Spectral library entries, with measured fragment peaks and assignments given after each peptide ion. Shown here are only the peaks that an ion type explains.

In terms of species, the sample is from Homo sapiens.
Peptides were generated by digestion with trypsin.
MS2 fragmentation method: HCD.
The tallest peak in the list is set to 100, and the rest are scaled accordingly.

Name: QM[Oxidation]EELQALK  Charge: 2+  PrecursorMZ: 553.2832
<peak mz="259.073" i="100"/> = b2-NH3
<peak mz="147.113" i="81"/> = y1
<peak mz="331.235" i="77"/> = y3
<peak mz="572.379" i="76"/> = y5
<peak mz="129.103" i="74"/> = y1-H2O
<peak mz="830.467" i="69"/> = y7
<peak mz="130.087" i="66"/> = y1-NH3
<peak mz="260.198" i="48"/> = y2
<peak mz="757.321" i="46"/> = b6-H2O
<peak mz="828.357" i="44"/> = b7-H2O
<peak mz="701.421" i="41"/> = y6
<peak mz="517.162" i="37"/> = b4-NH3
<peak mz="313.188" i="37"/> = int LQA
<peak mz="388.118" i="36"/> = b3-NH3
<peak mz="459.294" i="34"/> = y4
<peak mz="442.271" i="33"/> = y4-NH3
<peak mz="544.279" i="31"/> = precursor-H2O^2
<peak mz="516.177" i="28"/> = b4-H2O
<peak mz="629.261" i="28"/> = b5-H2O
<peak mz="812.458" i="25"/> = y7-H2O
<peak mz="242.151" i="22"/> = int LQ
<peak mz="441.283" i="17"/> = y4-H2O
<peak mz="354.166" i="12"/> = int EEL-H2O
<peak mz="941.443" i="12"/> = b8-H2O
<peak mz="242.187" i="11"/> = y2-H2O
<peak mz="683.405" i="11"/> = y6-H2O
<peak mz="258.091" i="11"/> = b2-H2O
<peak mz="372.177" i="11"/> = int EEL
<peak mz="276.102" i="8"/> = b2
Confidence in the match: 99%

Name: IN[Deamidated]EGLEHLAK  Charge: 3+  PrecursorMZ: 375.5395
<peak mz="767.449" i="100"/> = y7
<peak mz="468.298" i="65"/> = y4
<peak mz="597.341" i="64"/> = y5
<peak mz="129.104" i="60"/> = y1-H2O
<peak mz="302.101" i="59"/> = int N[Deamidated]EG
<peak mz="147.114" i="55"/> = y1
<peak mz="218.152" i="53"/> = y2
<peak mz="130.088" i="47"/> = y1-NH3
<peak mz="331.237" i="46"/> = y3
<peak mz="380.196" i="43"/> = int LEH
<peak mz="439.744" i="41"/> = y8-H2O^2
<peak mz="110.073" i="35"/> = H immonium
<peak mz="201.125" i="33"/> = a2
<peak mz="579.330" i="29"/> = y5-H2O
<peak mz="437.218" i="27"/> = int GLEH
<peak mz="362.185" i="25"/> = int LEH-H2O
<peak mz="229.120" i="25"/> = b2
<peak mz="384.227" i="22"/> = y7^2
<peak mz="710.425" i="20"/> = y6
<peak mz="451.234" i="14"/> = int EHLA
<peak mz="200.142" i="11"/> = y2-H2O
<peak mz="322.190" i="9"/> = int HLA
<peak mz="794.376" i="9"/> = b7
<peak mz="450.287" i="9"/> = y4-H2O
<peak mz="284.090" i="7"/> = int N[Deamidated]EG-H2O
<peak mz="355.715" i="7"/> = y6^2
<peak mz="493.280" i="7"/> = int LEHL
<peak mz="290.169" i="7"/> = y5-H2O^2
<peak mz="506.262" i="6"/> = y9^2
Confidence in the match: 99%

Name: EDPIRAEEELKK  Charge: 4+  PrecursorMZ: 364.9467
<peak mz="129.102" i="100"/> = y1-H2O
<peak mz="147.113" i="54"/> = y1
<peak mz="130.086" i="39"/> = y1-NH3
<peak mz="404.903" i="30"/> = y10^3
<peak mz="558.325" i="27"/> = y9^2
<peak mz="102.055" i="25"/> = a1
<peak mz="303.929" i="19"/> = y10^4
<peak mz="372.552" i="17"/> = y9^3
<peak mz="227.066" i="16"/> = b2-H2O
<peak mz="304.180" i="14"/> = y10^4 iso1
<peak mz="275.208" i="14"/> = y2
<peak mz="194.650" i="9"/> = y3^2
<peak mz="696.367" i="9"/> = int PIRAEE
<peak mz="388.292" i="7"/> = y3
<peak mz="501.784" i="7"/> = y8^2
<peak mz="314.687" i="7"/> = y5-H2O^2
<peak mz="217.082" i="6"/> = a2
<peak mz="517.336" i="5"/> = y4
<peak mz="567.325" i="5"/> = int PIRAE
Confidence in the match: 99%

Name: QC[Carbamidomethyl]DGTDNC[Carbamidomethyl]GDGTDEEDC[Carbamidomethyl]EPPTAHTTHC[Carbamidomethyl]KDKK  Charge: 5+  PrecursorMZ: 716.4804
<peak mz="760.884" i="100"/> = y13^2
<peak mz="507.592" i="27"/> = y13^3
<peak mz="133.043" i="24"/> = C(cam) immonium
<peak mz="275.207" i="20"/> = y2
<peak mz="102.055" i="20"/> = E immonium
<peak mz="712.358" i="19"/> = y12^2
<peak mz="245.076" i="14"/> = int DE
<peak mz="129.102" i="13"/> = y1-H2O
<peak mz="962.933" i="11"/> = y16^2
<peak mz="677.218" i="11"/> = b6
<peak mz="905.421" i="11"/> = y15^2
<peak mz="877.035" i="10"/> = y23^3 iso1
<peak mz="199.071" i="10"/> = int TD-H2O
<peak mz="230.077" i="9"/> = int DN
<peak mz="272.069" i="9"/> = b2-NH3
<peak mz="217.081" i="9"/> = int TD
<peak mz="751.878" i="9"/> = y13-H2O^2
<peak mz="387.096" i="8"/> = b3-NH3
<peak mz="659.207" i="8"/> = b6-H2O
<peak mz="825.406" i="7"/> = y14^2
<peak mz="562.191" i="7"/> = b5
<peak mz="816.400" i="7"/> = y14-H2O^2
<peak mz="1027.455" i="7"/> = y17^2
<peak mz="791.261" i="7"/> = b7
<peak mz="290.080" i="7"/> = int C[Carbamidomethyl]E
<peak mz="544.182" i="6"/> = b5-H2O
<peak mz="147.112" i="6"/> = y1
<peak mz="405.107" i="5"/> = int EDC[Carbamidomethyl]
<peak mz="876.700" i="5"/> = y23^3
<peak mz="819.351" i="5"/> = y21^3
<peak mz="374.118" i="5"/> = int DEE
<peak mz="333.086" i="5"/> = int C[Carbamidomethyl]DG
<peak mz="545.164" i="5"/> = b5-NH3
<peak mz="773.250" i="5"/> = b7-H2O
<peak mz="1149.494" i="5"/> = y19^2
<peak mz="774.237" i="5"/> = b7-NH3
<peak mz="289.095" i="5"/> = b2
<peak mz="276.064" i="4"/> = int C[Carbamidomethyl]D
<peak mz="356.107" i="4"/> = int DEE-H2O
<peak mz="766.661" i="4"/> = y19^3
<peak mz="159.076" i="4"/> = int GT
Confidence in the match: 99%